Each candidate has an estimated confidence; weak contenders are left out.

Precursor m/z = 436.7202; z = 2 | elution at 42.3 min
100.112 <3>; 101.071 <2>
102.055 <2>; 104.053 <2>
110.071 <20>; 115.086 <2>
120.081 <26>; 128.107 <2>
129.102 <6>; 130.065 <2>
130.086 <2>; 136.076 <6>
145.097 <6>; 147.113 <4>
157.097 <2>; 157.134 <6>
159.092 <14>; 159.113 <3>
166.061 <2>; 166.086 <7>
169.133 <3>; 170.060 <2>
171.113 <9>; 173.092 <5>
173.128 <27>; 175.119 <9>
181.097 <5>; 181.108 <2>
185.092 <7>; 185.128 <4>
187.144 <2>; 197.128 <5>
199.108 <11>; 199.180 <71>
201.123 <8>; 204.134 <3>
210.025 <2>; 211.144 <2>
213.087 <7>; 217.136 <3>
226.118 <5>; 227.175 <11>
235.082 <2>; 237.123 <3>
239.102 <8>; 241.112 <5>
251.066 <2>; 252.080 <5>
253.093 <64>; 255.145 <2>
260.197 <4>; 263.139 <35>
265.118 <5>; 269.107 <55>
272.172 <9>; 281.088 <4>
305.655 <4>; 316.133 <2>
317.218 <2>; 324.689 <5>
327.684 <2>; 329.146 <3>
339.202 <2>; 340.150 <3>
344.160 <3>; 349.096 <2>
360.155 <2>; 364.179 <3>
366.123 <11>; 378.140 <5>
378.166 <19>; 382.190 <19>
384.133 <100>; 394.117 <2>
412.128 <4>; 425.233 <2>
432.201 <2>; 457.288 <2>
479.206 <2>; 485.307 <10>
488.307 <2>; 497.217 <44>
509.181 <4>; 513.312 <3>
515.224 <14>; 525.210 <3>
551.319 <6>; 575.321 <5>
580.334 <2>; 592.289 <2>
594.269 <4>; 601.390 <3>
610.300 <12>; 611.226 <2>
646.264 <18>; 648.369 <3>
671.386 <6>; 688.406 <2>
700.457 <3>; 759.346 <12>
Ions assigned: 104.053 = immonium M; 110.071 = immonium H; 120.081 = immonium F; 166.086 = y1; 199.180 = a2; 227.175 = b2; 263.139 = y2; 305.655 = b5 2+; 360.155 = y3-H2O; 378.166 = y3; 382.190 = internal IMH; 384.133 = internal MHD; 497.217 = y4-H2O; 515.224 = y4; 592.289 = b5-H2O; 610.300 = b5; 646.264 = y5; 759.346 = y6
Call: IIMHDPF
Confidence: near certain
Alternatives: none found
Modifications: none
Formula: C41H61N9O10S
Monoisotopic mass: 871.4262 Da
Mass error: -0.4 ppm
Share of listed intensity explained: 47%
Bond coverage: 6 of 6
Precursor neutral mass: 871.426 Da
Cleavage: one end was not made by the enzyme
Residues the ladder does not order: none

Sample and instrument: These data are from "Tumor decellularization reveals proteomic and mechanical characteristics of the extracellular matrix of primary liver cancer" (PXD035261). Sample from Homo sapiens. Digestion: trypsin. Spectra from Orbitrap Fusion Lumos, fragmentation method HCD.